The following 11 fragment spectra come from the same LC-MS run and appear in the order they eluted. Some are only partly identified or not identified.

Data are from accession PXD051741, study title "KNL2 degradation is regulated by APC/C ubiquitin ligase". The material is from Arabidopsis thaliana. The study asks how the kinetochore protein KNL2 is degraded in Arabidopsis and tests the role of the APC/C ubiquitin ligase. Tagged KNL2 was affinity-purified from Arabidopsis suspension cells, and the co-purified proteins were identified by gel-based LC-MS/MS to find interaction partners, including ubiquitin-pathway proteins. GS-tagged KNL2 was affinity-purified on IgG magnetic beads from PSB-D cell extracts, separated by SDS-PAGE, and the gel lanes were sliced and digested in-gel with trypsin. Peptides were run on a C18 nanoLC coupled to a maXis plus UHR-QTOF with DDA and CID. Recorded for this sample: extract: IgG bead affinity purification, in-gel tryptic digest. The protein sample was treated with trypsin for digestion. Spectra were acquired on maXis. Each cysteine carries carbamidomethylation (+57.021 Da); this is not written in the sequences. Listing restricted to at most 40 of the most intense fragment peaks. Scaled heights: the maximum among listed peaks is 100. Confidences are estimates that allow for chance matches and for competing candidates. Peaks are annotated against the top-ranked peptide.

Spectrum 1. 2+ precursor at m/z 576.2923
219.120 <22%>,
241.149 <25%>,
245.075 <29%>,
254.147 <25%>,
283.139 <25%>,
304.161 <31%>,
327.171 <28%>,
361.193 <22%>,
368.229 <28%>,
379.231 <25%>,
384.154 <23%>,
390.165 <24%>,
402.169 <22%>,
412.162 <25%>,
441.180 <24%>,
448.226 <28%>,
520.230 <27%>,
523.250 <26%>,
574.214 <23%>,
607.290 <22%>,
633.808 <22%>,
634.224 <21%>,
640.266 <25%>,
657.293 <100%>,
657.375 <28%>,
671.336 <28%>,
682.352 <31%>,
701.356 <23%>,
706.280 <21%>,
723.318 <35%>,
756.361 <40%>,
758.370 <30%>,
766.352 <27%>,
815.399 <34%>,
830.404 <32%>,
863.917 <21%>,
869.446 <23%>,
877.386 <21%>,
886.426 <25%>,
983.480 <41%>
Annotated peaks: 283.139 = b(3) | 304.161 = y(2) | 520.230 = y(4) | 640.266 = y(5)-NH3 | 657.293 = y(5) | 756.361 = y(6) | 869.446 = y(7) | 983.480 = y(8)
Peptide: APNLVHTDER
Match confidence: 99%
Elemental formula: C48H78N16O17 | Matched intensity: 28% | Termini: one end was not made by the enzyme

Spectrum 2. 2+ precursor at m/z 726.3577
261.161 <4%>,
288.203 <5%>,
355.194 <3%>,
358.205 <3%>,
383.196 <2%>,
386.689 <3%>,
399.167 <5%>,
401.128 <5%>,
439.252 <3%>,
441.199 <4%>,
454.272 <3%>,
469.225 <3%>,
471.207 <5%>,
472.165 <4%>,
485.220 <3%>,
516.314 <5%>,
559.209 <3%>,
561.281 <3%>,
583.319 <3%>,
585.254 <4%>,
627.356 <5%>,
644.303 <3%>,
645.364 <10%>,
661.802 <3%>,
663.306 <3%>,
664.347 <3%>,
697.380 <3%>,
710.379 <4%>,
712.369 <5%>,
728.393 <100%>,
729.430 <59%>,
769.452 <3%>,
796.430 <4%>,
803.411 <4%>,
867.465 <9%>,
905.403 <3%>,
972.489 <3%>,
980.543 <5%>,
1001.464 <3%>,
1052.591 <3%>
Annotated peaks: 401.128 = b(3) | 454.272 = y(4) | 472.165 = b(4) | 585.254 = b(5) | 644.303 = b(12)-H2O^2 | 796.430 = y(7) | 867.465 = y(8) | 980.543 = y(9)
Peptide: (ac)-DNEAIAINDAVHK
Match confidence: 35%

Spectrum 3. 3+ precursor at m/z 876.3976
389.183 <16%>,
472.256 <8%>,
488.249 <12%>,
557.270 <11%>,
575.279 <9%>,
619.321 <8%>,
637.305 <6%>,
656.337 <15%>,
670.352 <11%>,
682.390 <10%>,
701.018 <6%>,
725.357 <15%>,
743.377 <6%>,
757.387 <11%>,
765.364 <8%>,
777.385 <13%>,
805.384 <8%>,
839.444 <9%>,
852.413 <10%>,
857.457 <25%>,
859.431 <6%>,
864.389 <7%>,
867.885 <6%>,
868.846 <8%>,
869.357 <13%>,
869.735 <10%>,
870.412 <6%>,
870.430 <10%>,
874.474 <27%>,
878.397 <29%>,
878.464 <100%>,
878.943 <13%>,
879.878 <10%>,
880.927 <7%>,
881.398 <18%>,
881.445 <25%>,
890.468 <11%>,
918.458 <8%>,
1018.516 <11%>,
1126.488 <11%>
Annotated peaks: 472.256 = y(4)-NH3 | 575.279 = y(10)^2 | 777.385 = y(7) | 869.357 = b(17)^2 | 870.412 = precursor-H2O^3 | 890.468 = y(8) | 1018.516 = y(9)
Peptide: AFGVGFGSHEEN(deam)GSTMQLSSNQVSR
Match confidence: 35%

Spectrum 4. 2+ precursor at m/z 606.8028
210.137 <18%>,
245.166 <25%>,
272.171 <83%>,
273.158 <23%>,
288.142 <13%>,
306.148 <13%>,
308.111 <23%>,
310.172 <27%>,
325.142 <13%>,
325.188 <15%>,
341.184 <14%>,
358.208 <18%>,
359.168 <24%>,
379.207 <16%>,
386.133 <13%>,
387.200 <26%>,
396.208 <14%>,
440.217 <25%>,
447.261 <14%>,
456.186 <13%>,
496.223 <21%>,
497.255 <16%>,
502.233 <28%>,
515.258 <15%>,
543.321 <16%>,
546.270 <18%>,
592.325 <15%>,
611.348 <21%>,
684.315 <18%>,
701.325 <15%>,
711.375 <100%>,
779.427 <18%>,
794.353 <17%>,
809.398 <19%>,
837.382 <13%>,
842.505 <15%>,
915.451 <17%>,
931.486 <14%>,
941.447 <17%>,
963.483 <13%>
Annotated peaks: 245.166 = a(2) | 272.171 = y(2) | 273.158 = b(2) | 325.188 = internal-PQV | 387.200 = b(3) | 502.233 = b(4) | 711.375 = y(6) | 809.398 = b(7)-NH3 | 941.447 = b(8)
Peptide: (+26)-VFNDPQVDPR
Match confidence: 30%

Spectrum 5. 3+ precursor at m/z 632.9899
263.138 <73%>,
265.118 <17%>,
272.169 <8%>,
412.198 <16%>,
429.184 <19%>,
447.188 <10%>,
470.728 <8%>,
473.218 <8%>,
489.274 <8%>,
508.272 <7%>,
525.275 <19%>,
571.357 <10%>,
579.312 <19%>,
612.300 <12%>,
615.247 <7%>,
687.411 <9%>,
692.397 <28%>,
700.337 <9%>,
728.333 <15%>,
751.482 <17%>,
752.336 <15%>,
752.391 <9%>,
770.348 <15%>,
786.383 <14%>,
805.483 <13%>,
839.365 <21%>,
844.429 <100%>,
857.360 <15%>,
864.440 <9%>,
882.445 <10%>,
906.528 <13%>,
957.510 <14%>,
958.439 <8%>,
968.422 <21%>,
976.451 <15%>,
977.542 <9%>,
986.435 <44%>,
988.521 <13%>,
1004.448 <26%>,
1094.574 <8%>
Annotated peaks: 272.169 = y(2) | 470.728 = b(8)^2 | 489.274 = b(4) | 786.383 = y(13)^2 | 844.429 = y(7) | 957.510 = y(8) | 1094.574 = y(9)
Peptide: (+26)-VSLYQDAHIPDNFVPR
Match confidence: 35%

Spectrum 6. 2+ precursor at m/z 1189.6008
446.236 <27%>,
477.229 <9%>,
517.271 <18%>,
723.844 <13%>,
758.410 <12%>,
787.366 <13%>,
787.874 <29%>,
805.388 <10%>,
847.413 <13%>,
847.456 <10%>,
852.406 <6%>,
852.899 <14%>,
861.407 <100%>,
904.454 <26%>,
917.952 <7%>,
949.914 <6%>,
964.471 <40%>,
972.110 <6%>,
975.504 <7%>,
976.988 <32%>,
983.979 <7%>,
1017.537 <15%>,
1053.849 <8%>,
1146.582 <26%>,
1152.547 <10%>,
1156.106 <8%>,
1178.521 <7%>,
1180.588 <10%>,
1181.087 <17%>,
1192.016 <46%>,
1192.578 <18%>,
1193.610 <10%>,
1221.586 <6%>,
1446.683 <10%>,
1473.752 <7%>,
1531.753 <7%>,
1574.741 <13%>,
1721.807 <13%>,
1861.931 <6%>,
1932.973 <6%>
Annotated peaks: 446.236 = y(4) | 517.271 = y(5) | 758.410 = y(7) | 847.456 = b(7) | 975.504 = b(8) | 1146.582 = y(10) | 1180.588 = precursor-H2O^2 | 1181.087 = precursor-NH3^2 | 1473.752 = b(12) | 1531.753 = y(13) | 1861.931 = b(15) | 1932.973 = b(16)
Peptide: SLEYQLLQQEQLM(ox)QLAN(deam)GVR
Match confidence: 75%

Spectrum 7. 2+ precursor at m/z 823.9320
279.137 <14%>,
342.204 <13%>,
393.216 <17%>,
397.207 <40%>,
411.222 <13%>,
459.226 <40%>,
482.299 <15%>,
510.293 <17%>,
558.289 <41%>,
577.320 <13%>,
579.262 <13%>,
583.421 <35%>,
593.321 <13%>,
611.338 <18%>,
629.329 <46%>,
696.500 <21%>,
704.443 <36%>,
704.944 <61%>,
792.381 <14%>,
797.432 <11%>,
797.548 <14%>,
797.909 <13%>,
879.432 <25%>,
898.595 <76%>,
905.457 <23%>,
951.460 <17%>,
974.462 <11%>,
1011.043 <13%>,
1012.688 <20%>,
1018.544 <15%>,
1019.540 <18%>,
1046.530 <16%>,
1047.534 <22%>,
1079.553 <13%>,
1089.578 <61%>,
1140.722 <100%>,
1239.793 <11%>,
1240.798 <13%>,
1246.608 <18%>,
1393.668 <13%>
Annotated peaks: 459.226 = b(4) | 558.289 = b(5) | 579.262 = y(5) | 629.329 = b(6) | 792.381 = y(7) | 905.457 = y(8) | 1018.544 = y(9) | 1019.540 = y(9) iso1 | 1089.578 = y(10)
Peptide: (+26)-LGDFVALLNVTSDEK
Match confidence: 40%

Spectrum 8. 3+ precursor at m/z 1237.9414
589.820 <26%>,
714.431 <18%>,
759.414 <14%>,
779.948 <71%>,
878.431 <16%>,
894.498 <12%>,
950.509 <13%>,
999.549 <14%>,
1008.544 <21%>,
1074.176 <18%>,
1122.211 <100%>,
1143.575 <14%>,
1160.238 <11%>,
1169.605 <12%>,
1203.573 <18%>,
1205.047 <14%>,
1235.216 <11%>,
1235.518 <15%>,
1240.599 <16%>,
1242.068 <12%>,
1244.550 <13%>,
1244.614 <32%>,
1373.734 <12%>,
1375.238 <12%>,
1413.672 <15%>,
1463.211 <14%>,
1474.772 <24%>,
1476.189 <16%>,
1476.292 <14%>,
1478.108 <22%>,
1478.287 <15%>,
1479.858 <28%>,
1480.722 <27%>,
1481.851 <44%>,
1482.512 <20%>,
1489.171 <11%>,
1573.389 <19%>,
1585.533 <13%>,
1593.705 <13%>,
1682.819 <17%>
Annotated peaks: 999.549 = b(9) | 1122.211 = y(30)^3 | 1413.672 = y(25)^2 | 1463.211 = y(26)^2 | 1682.819 = b(29)^2
Peptide: AYIPVDQVIN(deam)GEEVDQWVEILDNDRNPIQGGSK
Match confidence: 35%
Alternatives: AYIPVDQVINGEEVDQWVEILDNDRN(deam)PIQGGSK, probability 10%; AYIPVDQVINGEEVDQWVEILDN(deam)DRNPIQGGSK, probability 10%
These differ only in where the modification sits.

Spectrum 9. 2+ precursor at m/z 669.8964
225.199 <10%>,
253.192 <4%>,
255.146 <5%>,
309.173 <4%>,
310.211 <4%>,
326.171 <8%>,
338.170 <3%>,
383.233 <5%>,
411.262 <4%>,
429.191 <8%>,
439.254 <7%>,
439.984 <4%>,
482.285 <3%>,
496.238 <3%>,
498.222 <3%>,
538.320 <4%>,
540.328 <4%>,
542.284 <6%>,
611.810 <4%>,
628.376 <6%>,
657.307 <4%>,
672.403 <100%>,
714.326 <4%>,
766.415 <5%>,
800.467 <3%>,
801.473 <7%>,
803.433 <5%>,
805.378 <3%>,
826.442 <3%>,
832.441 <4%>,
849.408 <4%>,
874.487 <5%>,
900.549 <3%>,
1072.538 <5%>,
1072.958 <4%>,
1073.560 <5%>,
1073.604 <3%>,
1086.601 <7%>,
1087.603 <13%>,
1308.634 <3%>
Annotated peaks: 225.199 = a(2) | 253.192 = b(2) | 310.211 = b(3) | 411.262 = a(4) | 439.254 = b(4) | 538.320 = b(5) | 801.473 = y(7) | 900.549 = y(8) | 1086.601 = y(10)
Peptide: (+26)-LLGEVLDEALLK
Match confidence: 40%

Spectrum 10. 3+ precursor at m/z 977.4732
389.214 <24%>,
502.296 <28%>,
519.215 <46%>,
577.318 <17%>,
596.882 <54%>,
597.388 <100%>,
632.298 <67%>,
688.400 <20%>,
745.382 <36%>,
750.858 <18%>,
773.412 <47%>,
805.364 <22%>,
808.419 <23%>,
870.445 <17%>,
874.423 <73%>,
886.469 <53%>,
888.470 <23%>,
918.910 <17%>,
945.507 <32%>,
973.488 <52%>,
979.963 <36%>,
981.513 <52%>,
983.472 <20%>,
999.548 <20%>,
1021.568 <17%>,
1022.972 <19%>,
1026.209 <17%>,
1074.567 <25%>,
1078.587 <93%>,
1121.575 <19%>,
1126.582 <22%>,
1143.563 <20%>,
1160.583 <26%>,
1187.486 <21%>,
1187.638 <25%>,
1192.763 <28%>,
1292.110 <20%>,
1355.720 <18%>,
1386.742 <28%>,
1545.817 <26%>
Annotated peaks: 519.215 = y(4) | 632.298 = y(5) | 745.382 = y(6) | 874.423 = y(7) | 886.469 = b(8) | 973.488 = y(8) | 999.548 = b(9) | 1022.972 = y(17)^2 | 1292.110 = y(22)^2
Peptide: AYIPVDQVIN(deam)GEEVDQWVEILDNDR
Match confidence: 75%

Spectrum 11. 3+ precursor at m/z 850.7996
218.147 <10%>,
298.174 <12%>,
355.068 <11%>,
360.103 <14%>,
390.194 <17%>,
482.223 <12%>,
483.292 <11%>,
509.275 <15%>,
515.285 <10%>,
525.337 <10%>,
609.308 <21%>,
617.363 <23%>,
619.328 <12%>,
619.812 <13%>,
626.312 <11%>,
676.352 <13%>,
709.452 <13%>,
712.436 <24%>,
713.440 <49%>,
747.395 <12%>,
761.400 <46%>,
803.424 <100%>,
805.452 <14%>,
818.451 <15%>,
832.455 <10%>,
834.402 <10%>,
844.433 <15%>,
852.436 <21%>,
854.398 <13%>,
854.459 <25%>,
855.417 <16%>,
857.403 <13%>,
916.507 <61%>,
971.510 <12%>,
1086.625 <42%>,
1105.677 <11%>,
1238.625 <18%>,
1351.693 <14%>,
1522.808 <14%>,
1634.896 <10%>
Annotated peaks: nothing assigned
Peptide: unassigned